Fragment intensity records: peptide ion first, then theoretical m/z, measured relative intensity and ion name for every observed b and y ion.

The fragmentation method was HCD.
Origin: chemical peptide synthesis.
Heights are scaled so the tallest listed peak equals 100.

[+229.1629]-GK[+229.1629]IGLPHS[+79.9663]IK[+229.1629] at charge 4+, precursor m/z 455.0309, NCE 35
464.323[100] b5++
407.781[36] b4++
376.276[24] y1
489.360[12] y2
512.850[5] b6++
387.922[4] b7+++
322.728[3] b2++
581.379[3] b7++
656.358[3] y3
443.588[2] b8+++
445.739[2] y5++
379.270[1] b3++
397.212[1] y4++

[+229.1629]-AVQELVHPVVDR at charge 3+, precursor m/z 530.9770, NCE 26
585.336[100] y5
503.798[47] b7++
869.529[47] b6
361.701[35] y6++
657.377[24] b4
722.394[24] y6
770.461[24] b5
708.906[18] b11++
175.119[12] y1
293.171[12] y5++

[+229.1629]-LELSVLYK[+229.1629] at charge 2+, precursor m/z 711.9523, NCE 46
472.297[100] b2
672.413[77] b4
343.254[51] b1
585.381[43] b3
376.276[40] y1
539.339[34] y2
652.423[21] y3
771.481[20] b5
884.565[8] b6
838.524[7] y5
751.492[6] y4
951.608[3] y6
1047.629[1] b7
1080.650[1] y7

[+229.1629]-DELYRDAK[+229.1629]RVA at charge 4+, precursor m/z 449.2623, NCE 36
474.240[100] b2
483.942[86] b8+++
387.263[61] y5++
345.197[57] b1
440.936[49] y9+++
444.777[47] y6++
511.261[42] b6++
587.324[40] b3
351.745[11] y4++
453.748[7] b5++
403.242[5] y8+++
189.123[4] y2
535.975[3] b9+++
750.387[3] b4

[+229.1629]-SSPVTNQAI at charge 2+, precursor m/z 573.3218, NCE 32
600.355[100] b4
701.403[46] b5
815.446[21] b6
404.234[14] b2
203.139[11] y2
943.505[11] b7
132.102[8] y1
317.202[3] b1
331.198[3] y3
1014.542[3] b8
501.287[2] b3

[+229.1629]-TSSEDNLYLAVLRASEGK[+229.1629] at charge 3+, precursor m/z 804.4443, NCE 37
831.991[100] y13++
433.297[68] y2
749.352[68] b5
720.409[62] y5
976.478[52] b7
863.394[42] b6
331.218[40] b1
1041.057[36] y17++
649.372[32] y4
376.276[27] y1
1139.542[26] b8
889.504[24] y14++
718.427[21] y11++
846.462[20] b13++
418.250[19] b2
634.325[19] b4
562.340[18] y3
990.018[18] b16++
997.541[16] y16++
505.282[12] b3
774.969[11] y12++
580.353[10] y9++
636.896[10] y10++
1159.700[10] y9
438.759[9] y6++
495.301[9] y7++
1252.626[9] b9
1272.784[9] y10
954.025[7] y15++
989.594[6] y7
1018.529[6] b17++
1088.662[6] y8
1323.663[6] b10
876.510[5] y6
1435.847[5] y11
544.835[4] y8++
925.497[4] b15++

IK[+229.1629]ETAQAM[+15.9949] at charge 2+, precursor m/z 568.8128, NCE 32
900.535[100] b6
166.053[88] y1
237.090[64] y2
772.477[61] b5
971.572[35] b7
701.440[28] b4
600.392[22] b3
471.349[14] b2
365.149[7] y3
450.771[7] b6++
351.223[5] b4++
486.290[4] b7++

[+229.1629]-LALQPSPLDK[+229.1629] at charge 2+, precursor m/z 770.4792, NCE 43
414.291[100] b2
376.276[78] y1
343.254[70] b1
527.375[53] b3
701.440[35] y4
655.434[34] b4
885.524[24] y6
491.303[21] y2
788.472[9] y5
604.387[4] y3
839.519[3] b6
752.487[1] b5
1164.683[1] b9
1197.704[1] y9

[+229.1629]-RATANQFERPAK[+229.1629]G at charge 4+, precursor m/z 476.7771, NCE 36
601.387[100] y4
436.251[96] b6++
435.240[83] b9+++
517.303[70] y7++
443.769[51] y6++
509.785[47] b7++
301.197[46] y4++
433.297[43] y2
581.333[42] y8++
574.307[40] b8++
379.248[34] y5++
504.334[30] y3
372.222[29] b5++
638.354[27] y9++
425.905[23] y9+++
193.639[17] b1++
673.873[13] y10++
279.682[9] b3++
724.396[7] y11++
315.200[6] b4++
759.915[5] y12++
629.393[4] b4
743.436[4] b5
871.495[4] b6
229.158[3] b2++
386.271[3] b1
736.402[3] b11++
345.205[2] y7+++
491.270[2] b11+++
652.357[2] b9++
457.308[1] b2
1147.606[1] b8

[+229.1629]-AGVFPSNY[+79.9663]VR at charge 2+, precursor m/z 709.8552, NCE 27
604.366[100] b4
815.345[78] y6
457.297[63] b3
175.119[54] y1
962.413[41] y7
301.207[30] b1
1244.591[22] b9
1118.503[20] y9
358.229[14] b2
1145.523[9] b8
718.292[8] y5
1061.482[5] y8
517.217[4] y3
902.493[4] b7
274.187[3] y2

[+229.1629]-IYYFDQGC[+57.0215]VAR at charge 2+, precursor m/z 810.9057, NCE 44
690.335[100] y6
343.254[92] b1
175.119[88] y1
506.318[73] b2
669.381[57] b3
931.476[34] b5
246.156[17] y2
816.449[16] b4
562.277[15] y5
345.224[14] y3
1278.557[12] y10
1116.556[9] b7
805.362[8] y7
1115.494[8] y9
952.431[7] y8
505.255[6] y4
1059.535[6] b6

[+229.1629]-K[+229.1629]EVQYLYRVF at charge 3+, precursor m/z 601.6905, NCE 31
610.376[100] b6++
472.302[59] b4++
553.834[59] b5++
358.739[50] b2++
408.273[38] b3++
691.908[31] b7++
988.525[31] y7
860.466[28] y6
1087.594[19] y8
294.218[12] b1++
697.403[12] y5
1216.636[12] y9
166.086[9] y1
584.319[9] y4
265.155[6] y2
421.256[3] y3